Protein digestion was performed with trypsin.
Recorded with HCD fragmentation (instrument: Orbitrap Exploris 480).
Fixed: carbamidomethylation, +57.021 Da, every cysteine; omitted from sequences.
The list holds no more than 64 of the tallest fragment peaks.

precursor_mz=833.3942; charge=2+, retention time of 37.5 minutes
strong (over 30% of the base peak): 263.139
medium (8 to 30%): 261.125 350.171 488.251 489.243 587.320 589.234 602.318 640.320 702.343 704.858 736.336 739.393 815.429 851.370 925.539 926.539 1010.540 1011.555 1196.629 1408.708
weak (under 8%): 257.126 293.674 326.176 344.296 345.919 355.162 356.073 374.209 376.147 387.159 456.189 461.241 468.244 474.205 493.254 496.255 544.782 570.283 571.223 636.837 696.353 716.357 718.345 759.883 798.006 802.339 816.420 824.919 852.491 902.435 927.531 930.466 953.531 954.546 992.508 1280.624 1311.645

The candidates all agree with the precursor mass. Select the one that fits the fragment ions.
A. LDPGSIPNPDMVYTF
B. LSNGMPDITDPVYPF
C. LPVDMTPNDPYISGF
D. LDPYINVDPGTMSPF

D: LDPYINVDPGTMSPF. How many b and y ions does each candidate match? 1 for A, 1 for B, 0 for C and 10 for D.

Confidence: almost certain, 99%
Marked peaks:
y2	263.139
PYINVD internal	702.343
y7	736.336
b7	815.429
y3	350.171
b5	602.318
PYINV internal	587.320
y8	851.370
PYIN internal	488.251
b4	489.243
PGTMS internal	474.205
b6	716.357
PYI internal	374.209
b8	930.466
a4	461.241
b3	326.176